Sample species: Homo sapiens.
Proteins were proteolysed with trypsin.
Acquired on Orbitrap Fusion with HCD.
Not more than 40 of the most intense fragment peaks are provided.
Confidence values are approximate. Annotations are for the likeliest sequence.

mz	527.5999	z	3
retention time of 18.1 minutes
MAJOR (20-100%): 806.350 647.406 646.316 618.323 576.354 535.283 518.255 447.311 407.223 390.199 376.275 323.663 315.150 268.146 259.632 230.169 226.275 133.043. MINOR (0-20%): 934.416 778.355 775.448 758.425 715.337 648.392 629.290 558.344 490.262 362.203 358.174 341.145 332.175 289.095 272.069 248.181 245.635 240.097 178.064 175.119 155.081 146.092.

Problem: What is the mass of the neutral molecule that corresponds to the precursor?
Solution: Mass (neutral) 1579.778 Da, computed as (m/z − 1.00728) × 3.

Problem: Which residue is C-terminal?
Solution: Lysine (K).

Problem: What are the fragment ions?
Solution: 376.275 -> y1 +K(+229.16) | 447.311 -> y2 +A | 576.354 -> y3 +E | 775.448 -> y5 +QA | 390.199 -> b1 +(+229.16)-C(+57.02) | 518.255 -> b2 +Q | 646.316 -> b3 +Q | 806.350 -> b4 +C(+57.02) | 558.344 -> y3-H2O | 758.425 -> y5-NH3 | 629.290 -> b3-NH3 | 362.203 -> a1 | 490.262 -> a2 | 618.323 -> a3 | 778.355 -> a4 | 289.095 -> int QC(+57.02) | 133.043 -> imm C(cam) | 230.169 -> intact tag

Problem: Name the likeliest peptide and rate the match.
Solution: (+229.16)-C(+57.02)QQC(+57.02)QAEAK(+229.16) (prob. 0.99)

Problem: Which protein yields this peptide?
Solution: Protein PML (PML, P29590), residues 57 to 65.

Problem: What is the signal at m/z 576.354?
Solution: m/z 576.354 is labelled y3, which refers to the last 3 residues (EAK), charge 1+.

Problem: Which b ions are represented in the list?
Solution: b1, b2, b3 and b4.

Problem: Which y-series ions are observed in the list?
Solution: y1, y2, y3 and y5.